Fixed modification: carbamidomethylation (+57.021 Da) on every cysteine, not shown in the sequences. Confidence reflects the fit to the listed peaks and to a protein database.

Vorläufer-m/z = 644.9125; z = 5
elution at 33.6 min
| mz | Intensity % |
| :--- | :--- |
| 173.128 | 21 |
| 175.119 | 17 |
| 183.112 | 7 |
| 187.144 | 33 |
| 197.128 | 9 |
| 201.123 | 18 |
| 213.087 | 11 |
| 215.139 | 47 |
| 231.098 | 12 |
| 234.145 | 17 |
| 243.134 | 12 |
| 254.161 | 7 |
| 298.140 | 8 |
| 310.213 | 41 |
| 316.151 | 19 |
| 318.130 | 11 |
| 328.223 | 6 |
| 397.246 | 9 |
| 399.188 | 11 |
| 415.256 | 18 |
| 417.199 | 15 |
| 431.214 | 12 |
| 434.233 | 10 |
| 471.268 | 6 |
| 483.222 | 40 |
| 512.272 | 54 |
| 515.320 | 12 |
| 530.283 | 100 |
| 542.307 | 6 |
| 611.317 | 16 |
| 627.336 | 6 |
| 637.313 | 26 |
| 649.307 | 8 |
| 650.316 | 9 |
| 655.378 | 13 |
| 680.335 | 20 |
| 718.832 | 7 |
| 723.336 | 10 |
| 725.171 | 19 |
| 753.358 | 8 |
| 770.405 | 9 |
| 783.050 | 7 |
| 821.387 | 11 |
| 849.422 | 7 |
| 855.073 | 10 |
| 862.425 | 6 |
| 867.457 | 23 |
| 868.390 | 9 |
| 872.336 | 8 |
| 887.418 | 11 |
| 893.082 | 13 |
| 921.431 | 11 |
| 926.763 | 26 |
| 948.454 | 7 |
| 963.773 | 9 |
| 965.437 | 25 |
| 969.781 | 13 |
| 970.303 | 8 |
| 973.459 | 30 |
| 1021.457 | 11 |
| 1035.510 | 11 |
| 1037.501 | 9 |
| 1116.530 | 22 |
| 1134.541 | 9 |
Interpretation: VTLETNTDCLKPEEDRNKENQETLESK (confidence 0.90)
PTMs: only the fixed ones
Theoretical neutral mass: 3219.5201 Da
Error: +1.9 ppm
Explained intensity: 19%
Cleavages seen: 11 of 26
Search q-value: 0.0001
Ion assignments: 973.459 (y16(2+)) | 926.763 (y23(3+)) | 173.128 (a2) | 201.123 (b2) | 234.145 (y2) | 893.082 (y22(3+)) | 969.781 (y24(3+)) | 821.387 (y20(3+)) | 855.073 (y21(3+)) | 1037.501 (y17(2+)) | 649.307 (y16(3+)) | 183.112 (b2-18) | 783.050 (y19(3+)) | 948.454 (y8)
Likely also present: RLPEDLYNDR (2+), giving 175.119 (y1) | 611.317 (b5) | 680.335 (y5) | 1021.457 (y8) | 1116.530 (b9) | 1134.541 (y9)

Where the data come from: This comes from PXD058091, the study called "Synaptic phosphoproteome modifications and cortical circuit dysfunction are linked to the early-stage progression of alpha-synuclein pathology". Organism: Mus musculus. The sample: strain: C57; material: sensorimotor cortex homogenate; treatment: alpha-synuclein preformed fibrils; time: 3 months post-injection; extract: phosphopeptide enrichment (PolyMAC). Protein digestion was performed with trypsin. Instrument and fragmentation method: Orbitrap Fusion Lumos, HCD.